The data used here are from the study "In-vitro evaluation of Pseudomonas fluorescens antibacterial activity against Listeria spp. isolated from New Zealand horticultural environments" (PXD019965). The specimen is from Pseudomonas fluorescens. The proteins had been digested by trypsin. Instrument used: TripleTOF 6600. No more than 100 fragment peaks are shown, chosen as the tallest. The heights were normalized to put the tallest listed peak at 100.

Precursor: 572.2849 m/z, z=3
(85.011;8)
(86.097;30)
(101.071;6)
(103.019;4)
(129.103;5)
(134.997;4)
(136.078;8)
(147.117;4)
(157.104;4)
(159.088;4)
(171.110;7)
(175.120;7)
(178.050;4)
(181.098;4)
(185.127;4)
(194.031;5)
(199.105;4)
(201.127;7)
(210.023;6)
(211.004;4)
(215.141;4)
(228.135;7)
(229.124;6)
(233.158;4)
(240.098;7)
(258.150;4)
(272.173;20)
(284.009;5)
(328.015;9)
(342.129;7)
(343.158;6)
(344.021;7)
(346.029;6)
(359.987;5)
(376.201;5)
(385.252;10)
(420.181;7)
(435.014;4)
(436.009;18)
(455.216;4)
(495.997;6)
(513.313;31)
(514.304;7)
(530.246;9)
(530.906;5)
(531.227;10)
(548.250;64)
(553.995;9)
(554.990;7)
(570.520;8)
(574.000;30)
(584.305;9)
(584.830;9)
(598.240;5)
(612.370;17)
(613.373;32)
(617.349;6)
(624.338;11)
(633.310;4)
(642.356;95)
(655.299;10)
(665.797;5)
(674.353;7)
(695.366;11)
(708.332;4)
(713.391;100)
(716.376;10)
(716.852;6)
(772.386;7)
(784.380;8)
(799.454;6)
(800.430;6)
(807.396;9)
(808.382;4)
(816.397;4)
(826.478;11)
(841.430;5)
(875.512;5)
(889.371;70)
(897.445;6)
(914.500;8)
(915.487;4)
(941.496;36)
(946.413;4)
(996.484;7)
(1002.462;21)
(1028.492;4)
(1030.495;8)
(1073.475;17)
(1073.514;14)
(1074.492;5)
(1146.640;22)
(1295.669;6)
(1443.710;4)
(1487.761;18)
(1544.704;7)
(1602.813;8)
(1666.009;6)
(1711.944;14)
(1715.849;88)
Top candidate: YQQQPEDLAEQLPR (confidence 99%)
Calculated monoisotopic mass: 1713.8322 Da
Bonds covered: 10 of 13
Stretches of unproven order: Y1-Q3, P5-E6
Marked peaks:
86.097,imm L/I
101.071,imm Q
136.078,imm Y
175.120,y_1
185.127,internal LA
272.173,y_2
342.129,internal PED
385.252,y_3
420.181,b_3
455.216,internal PEDL
513.313,y_4
530.246,b_4-H2O
531.227,b_4-NH3
548.250,b_4
584.305,y_10^2
624.338,y_5-H2O
642.356,y_5
713.391,y_6
826.478,y_7
889.371,b_7
941.496,y_8
1002.462,b_8
1073.475,b_9
1295.669,y_11